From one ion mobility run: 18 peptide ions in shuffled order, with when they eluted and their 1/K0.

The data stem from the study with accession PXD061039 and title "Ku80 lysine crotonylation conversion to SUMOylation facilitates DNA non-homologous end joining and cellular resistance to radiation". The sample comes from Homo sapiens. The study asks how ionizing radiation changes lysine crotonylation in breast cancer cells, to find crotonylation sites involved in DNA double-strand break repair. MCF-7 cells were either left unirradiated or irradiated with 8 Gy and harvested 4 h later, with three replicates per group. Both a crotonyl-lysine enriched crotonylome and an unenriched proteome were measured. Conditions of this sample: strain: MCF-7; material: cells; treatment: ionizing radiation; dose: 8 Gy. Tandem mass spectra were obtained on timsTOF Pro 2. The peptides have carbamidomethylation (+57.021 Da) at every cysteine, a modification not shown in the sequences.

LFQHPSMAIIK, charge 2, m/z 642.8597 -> 1/K0 0.992, RT 30.8 min
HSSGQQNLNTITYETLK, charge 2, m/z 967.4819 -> 1/K0 1.154, RT 25.2 min
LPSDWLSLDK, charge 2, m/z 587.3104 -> 1/K0 0.902, RT 53.0 min
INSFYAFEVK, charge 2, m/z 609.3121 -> 1/K0 0.927, RT 44.7 min
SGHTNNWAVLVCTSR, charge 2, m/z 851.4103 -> 1/K0 1.081, RT 28.2 min
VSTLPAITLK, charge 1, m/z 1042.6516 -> 1/K0 1.304, RT 39.6 min
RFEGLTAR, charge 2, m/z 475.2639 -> 1/K0 0.849, RT 7.3 min
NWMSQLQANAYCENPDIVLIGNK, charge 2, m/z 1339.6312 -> 1/K0 1.335, RT 74.2 min
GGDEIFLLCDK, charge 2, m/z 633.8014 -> 1/K0 0.934, RT 48.1 min
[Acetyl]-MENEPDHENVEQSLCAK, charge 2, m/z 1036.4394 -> 1/K0 1.172, RT 28.9 min
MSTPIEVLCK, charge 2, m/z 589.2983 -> 1/K0 0.928, RT 38.7 min
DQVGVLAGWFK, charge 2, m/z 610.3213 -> 1/K0 0.942, RT 67.8 min
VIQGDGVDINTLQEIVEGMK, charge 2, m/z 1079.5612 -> 1/K0 1.228, RT 80.5 min
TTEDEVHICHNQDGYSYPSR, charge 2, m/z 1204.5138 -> 1/K0 1.229, RT 14.7 min
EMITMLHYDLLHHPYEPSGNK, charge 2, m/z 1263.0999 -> 1/K0 1.349, RT 46.1 min
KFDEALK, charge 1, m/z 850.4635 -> 1/K0 1.084, RT 8.4 min
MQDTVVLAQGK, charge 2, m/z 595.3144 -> 1/K0 0.916, RT 17.3 min
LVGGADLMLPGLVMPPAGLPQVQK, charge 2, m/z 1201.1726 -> 1/K0 1.317, RT 82.3 min